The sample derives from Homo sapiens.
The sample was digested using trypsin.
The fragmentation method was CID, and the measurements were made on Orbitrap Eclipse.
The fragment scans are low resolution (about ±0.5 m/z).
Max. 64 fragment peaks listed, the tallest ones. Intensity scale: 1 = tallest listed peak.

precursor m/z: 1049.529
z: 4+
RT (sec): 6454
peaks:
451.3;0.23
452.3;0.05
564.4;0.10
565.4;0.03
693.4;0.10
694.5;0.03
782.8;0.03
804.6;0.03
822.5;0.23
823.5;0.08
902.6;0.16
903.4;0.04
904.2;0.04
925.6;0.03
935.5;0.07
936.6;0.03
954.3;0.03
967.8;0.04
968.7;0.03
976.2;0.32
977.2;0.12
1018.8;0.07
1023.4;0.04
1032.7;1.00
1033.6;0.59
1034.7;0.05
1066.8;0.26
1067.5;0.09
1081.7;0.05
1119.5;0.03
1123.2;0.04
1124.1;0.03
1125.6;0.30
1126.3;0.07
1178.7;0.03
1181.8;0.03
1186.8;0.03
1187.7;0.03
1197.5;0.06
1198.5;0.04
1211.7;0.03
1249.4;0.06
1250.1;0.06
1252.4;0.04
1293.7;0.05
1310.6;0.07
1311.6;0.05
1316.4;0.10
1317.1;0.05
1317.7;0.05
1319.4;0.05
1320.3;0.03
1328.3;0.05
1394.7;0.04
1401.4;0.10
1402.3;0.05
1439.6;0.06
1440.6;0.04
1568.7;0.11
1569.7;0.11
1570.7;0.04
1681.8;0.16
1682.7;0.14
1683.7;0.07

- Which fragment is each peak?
  451.3  y1 +K[TMTpro]
564.4  y2 +L
693.4  y3 +E
822.5  y4 +E
935.5  y5 +I
1178.7  y7 +DQ
1293.7  y8 +D
1394.7  y9 +T
1066.8  y16++
1123.2  y17++ +L
902.6  b13++
976.2  b14++ +F
1032.7  b15++ +L
1316.4  b20++
1401.4  b22++ +GL
804.6  y4-H2O
452.3  y1 M+1
565.4  y2 M+1
694.5  y3 M+1
823.5  y4 M+1
936.6  y5 M+1

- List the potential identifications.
  [TMTpro]-LC[Carbamidomethyl]SEMEELAEHGIFLPPNMQGLTDDQIEELK[TMTpro] (firm)

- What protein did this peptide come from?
  Cilia- and flagella-associated protein 298 (CFAP298, P57076), residues 44 to 74.

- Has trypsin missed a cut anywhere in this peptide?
  No.

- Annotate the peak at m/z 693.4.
  m/z: 693.4 | Ion: y3 | Description: the last 3 residues (ELK), charge 1+